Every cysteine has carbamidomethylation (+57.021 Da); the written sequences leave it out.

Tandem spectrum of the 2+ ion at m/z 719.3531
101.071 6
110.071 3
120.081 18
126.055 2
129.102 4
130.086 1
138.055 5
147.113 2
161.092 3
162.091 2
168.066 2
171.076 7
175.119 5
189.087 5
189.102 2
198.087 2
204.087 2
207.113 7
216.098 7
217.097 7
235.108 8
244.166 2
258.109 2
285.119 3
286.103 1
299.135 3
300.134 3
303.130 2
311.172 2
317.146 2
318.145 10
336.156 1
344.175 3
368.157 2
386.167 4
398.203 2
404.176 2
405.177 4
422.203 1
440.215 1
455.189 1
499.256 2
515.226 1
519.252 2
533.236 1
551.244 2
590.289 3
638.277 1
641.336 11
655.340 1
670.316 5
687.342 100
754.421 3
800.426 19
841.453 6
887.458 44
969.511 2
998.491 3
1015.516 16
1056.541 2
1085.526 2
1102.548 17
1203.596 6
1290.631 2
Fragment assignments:
* 687.342 = y6
* 887.458 = y8
* 800.426 = y7
* 120.081 = imm. F
* 1102.548 = y10
* 1015.516 = y9
* 318.145 = b3-H2O
* 235.108 = b2
* 207.113 = a2
* 171.076 = int ST-H2O
* 217.097 = b2-H2O
* 216.098 = int SQ
* 1203.596 = y11
* 101.071 = imm. Q
* 189.087 = int ST
* 175.119 = y1
* 670.316 = y6-NH3
* 405.177 = b4-H2O
* 998.491 = y9-NH3
* 344.175 = y6 2+
* 299.135 = int TSQ-H2O
* 590.289 = y5
* 161.092 = int ST-CO
* 285.119 = int SQS-H2O
* 1290.631 = y12
* 519.252 = y4
* 499.256 = y9-H2O 2+
* 404.176 = int STSQ
* 303.130 = int SQS
* 1085.526 = y10-NH3
* 198.087 = int SQ-H2O
* 317.146 = int TSQ
* 551.244 = b5
* 336.156 = b3
* 533.236 = b5-H2O
* 638.277 = b6
Putative IDs:
1) FSTSQSLPAS[Formyl]QTR: 60%
2) FSTSQSLPASQT[Formyl]R: 25%
From protein: Murinoglobulin-1 (Mug1, P28665)
Position in protein: 564-576

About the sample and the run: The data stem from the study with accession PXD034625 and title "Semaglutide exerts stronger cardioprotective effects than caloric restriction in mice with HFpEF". The sample comes from Mus musculus. Sample details: material: blood plasma. Proteins were cut into peptides with trypsin. Fragmentation by HCD.